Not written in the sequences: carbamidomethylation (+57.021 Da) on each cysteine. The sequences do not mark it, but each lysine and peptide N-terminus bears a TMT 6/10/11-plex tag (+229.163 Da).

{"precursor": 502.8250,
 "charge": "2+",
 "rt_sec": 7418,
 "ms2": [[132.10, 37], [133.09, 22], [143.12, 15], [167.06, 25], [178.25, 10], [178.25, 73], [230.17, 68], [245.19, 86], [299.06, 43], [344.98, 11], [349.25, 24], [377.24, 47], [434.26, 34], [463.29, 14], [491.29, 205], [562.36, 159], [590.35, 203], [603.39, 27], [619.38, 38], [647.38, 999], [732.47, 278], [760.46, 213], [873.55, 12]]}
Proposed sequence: FGGVGIIL
How sure: 0.99
Mods: only the fixed ones; Chemical formula: C46[13C]4H82N9[15N]O11; Monoisotopic mass: 1003.6269 Da; Precursor mass error: +8.5 ppm; Matched intensity: 91%; Bond coverage: 7 of 7; From protein: Carboxyl-terminal protease (Dhaf_4739, B8FYY2); Protein positions: 100-107; Organism: Desulfitobacterium hafniense; Residues whose order the peaks leave open: none
Matched peaks:
- y1, 132.10
- cleaved tag, 230.17
- y2, 245.19
- a1, 349.25
- b1, 377.24
- b2, 434.26
- a3, 463.29
- b3, 491.29
- a4, 562.36
- b4, 590.35
- a5, 619.38
- b5, 647.38
- a6, 732.47
- b6, 760.46
- b7, 873.55

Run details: Sample source (organism): Desulfitobacterium hafniense DCB-2. Sample details: strain: DCB-2; material: cells; extract: OFF-Gel peptide fraction; fraction: 02. Peptides were generated by digestion with trypsin. Instrument = Orbitrap Fusion Lumos; fragmentation = HCD.